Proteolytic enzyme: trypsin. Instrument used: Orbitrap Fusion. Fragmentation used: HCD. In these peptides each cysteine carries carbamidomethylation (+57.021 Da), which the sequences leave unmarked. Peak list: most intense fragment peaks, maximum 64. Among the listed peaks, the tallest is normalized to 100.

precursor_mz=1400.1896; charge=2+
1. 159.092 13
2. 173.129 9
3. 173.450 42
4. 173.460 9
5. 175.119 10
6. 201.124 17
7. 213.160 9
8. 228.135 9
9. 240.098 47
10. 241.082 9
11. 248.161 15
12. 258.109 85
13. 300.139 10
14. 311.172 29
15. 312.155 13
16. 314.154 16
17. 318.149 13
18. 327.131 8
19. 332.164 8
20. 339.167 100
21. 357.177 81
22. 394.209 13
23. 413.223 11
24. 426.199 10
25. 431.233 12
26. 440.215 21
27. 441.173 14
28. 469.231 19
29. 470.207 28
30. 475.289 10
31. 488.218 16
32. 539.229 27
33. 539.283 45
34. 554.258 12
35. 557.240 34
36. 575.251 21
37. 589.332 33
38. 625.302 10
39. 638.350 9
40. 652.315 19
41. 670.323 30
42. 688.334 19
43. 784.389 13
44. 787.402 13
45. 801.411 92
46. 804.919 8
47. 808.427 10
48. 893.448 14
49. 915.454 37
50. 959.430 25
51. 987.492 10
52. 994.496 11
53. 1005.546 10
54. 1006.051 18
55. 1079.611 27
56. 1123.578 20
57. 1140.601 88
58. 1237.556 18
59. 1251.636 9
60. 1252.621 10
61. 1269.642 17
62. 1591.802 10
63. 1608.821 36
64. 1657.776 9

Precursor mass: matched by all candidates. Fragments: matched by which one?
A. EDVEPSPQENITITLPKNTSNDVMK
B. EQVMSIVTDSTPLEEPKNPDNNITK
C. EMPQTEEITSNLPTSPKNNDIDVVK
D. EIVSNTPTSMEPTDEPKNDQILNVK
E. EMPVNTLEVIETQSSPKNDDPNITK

It's B: EQVMSIVTDSTPLEEPKNPDNNITK.

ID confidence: 99%
Ions assigned: 173.129: SI-CO internal, 201.124: SI internal, 213.160: IV internal, 228.135: QV internal, 240.098: b2-H2O, 241.082: b2-NH3, 248.161: y2, 258.109: b2, 300.139: VMS-H2O internal, 314.154: MSI-H2O internal, 318.149: VMS internal, 327.131: NPD internal, 332.164: MSI internal, 339.167: b3-H2O, 357.177: b3, 431.233: VMSI internal, 441.173: NPDN internal, 469.231: PLEE internal, 470.207: b4-H2O, 475.289: y4, 488.218: b4, 554.258: PDNNI internal, 557.240: b5-H2O, 575.251: b5, 589.332: y5, 670.323: b6-H2O, 688.334: b6, 784.389: y7-NH3, 787.402: b7, 801.411: y7, 804.919: y14²⁺, 915.454: y8, 1123.578: y10-NH3, 1140.601: y10, 1251.636: y11-H2O, 1252.621: y11-NH3, 1269.642: y11, 1591.802: y14-NH3, 1608.821: y14